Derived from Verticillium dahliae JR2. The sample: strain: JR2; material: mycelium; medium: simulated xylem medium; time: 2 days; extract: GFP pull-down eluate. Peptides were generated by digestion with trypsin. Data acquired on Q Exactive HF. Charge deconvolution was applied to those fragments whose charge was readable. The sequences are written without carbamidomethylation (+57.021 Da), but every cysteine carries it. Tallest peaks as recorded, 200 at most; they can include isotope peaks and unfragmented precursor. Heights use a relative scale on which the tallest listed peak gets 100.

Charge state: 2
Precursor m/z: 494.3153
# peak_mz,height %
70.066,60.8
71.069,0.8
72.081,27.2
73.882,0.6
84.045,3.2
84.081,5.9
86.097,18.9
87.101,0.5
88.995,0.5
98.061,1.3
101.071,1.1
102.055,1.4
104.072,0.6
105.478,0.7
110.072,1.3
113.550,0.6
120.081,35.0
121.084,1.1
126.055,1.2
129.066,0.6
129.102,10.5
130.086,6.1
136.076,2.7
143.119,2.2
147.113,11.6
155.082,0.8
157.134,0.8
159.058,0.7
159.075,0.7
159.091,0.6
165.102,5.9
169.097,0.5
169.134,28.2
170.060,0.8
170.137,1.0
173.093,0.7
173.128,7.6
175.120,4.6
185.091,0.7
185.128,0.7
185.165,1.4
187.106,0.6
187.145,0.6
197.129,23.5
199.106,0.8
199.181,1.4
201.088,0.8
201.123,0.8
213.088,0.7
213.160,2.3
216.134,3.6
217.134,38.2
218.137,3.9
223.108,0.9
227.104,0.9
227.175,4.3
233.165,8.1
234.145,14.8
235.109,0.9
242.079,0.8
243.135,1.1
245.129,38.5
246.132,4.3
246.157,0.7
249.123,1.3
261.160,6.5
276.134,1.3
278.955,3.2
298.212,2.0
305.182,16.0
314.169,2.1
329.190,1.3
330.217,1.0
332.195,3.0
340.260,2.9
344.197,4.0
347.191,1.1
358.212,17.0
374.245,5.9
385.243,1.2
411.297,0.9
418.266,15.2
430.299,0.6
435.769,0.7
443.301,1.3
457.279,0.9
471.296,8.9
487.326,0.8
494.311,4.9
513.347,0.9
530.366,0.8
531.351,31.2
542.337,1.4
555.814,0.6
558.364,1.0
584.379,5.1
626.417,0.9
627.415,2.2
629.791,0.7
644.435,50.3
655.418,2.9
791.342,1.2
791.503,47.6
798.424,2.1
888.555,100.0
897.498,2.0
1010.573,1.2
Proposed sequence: VPFILLASK 0.99
Modifications: none | Molecular formula: C49H82N10O11 | Monoisotopic mass: 986.6165 Da | Matched intensity: 88% | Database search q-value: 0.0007 | Observed mass: 986.616 Da | Residues the ladder does not order: none
Fragment assignments: 70.066 immonium P, 71.069 immonium P isotope, 72.081 immonium V, 84.081 immonium K-NH3, 86.097 immonium L/I, 87.101 immonium L/I isotope, 120.081 immonium F, 121.084 immonium F isotope, 129.102 y1-H2O+, 130.086 y1-NH3+, 147.113 y1+, 157.134 int(LA-CO), 159.075 int(AS), 169.134 a2+, 170.137 a2+ isotope, 185.128 int(LA), 197.129 b2+, 199.181 int(IL-CO), 201.123 y4-NH3++, 216.134 y2-H2O+, 217.134 int(PF-CO), 218.137 int(PF-CO) isotope, 227.175 int(IL), 233.165 int(FI-CO), 234.145 y2+, 245.129 int(PF), 246.132 int(PF) isotope, 261.160 int(FI), 298.212 int(LLA), 305.182 y3+, 340.260 int(ILL), 344.197 b3+, 358.212 int(PFI), 374.245 int(FIL), 385.243 int(LLAS), 411.297 int(ILLA), 418.266 y4+, 457.279 b4+, 471.296 int(PFIL), 487.326 int(FILL), 531.351 y5+, 584.379 int(PFILL), 644.435 y6+, 655.418 int(PFILLA), 791.503 y7+, 888.555 y8+